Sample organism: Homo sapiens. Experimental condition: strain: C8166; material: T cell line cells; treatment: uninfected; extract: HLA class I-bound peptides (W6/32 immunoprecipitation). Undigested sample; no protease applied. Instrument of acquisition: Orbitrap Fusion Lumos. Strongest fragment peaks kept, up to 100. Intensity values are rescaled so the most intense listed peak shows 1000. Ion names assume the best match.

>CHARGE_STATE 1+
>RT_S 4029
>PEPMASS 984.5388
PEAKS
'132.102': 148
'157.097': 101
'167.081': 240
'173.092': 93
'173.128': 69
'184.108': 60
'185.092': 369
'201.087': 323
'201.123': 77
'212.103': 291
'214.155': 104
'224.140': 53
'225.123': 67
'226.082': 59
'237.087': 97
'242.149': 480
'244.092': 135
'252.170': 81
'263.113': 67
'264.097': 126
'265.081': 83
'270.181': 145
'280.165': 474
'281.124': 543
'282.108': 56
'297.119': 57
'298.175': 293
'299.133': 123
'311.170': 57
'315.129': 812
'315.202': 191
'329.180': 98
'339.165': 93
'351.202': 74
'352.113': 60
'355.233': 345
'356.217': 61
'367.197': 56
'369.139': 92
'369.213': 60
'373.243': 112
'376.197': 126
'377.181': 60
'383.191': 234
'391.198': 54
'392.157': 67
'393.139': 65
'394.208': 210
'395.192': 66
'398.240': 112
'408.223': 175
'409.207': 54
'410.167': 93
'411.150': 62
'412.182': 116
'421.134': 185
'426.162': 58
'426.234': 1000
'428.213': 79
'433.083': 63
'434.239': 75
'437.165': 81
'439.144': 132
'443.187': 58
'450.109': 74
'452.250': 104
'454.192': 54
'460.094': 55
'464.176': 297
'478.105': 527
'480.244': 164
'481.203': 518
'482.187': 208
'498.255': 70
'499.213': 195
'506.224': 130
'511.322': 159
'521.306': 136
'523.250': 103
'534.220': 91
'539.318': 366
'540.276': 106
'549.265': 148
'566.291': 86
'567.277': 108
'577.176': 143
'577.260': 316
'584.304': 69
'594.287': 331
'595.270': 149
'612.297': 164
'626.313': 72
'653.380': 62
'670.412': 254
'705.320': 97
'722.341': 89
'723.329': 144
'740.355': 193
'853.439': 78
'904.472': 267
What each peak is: 132.10 (y1 +L); 373.24 (y3 +QL); 670.41 (y6 +PSI); 201.09 (b2 +AE); 315.13 (b3 +N); 412.18 (b4 +P); 499.21 (b5 +S); 612.30 (b6 +I); 740.36 (b7 +Q); 853.44 (b8 +L); 355.23 (y3-H2O); 653.38 (y6-NH3); 481.20 (b5-H2O); 482.19 (b5-NH3); 594.29 (b6-H2O); 595.27 (b6-NH3); 722.34 (b7-H2O); 723.33 (b7-NH3); 173.09 (a2); 584.30 (a6); 280.17 (int. PSI-H2O); 281.12 (int. NPS-H2O); 298.18 (int. PSI); 299.13 (int. NPS); 311.17 (int. SIQ-H2O); 329.18 (int. SIQ); 426.23 (int. PSIQ); 539.32 (int. PSIQL)
Proposed peptides:
1) AENPSIQLL	0.99
Share of listed intensity explained: 45% | From protein: Mitochondrial antiviral-signaling protein (MAVS, Q7Z434) | Protein positions: 471-479 | Organism: Homo sapiens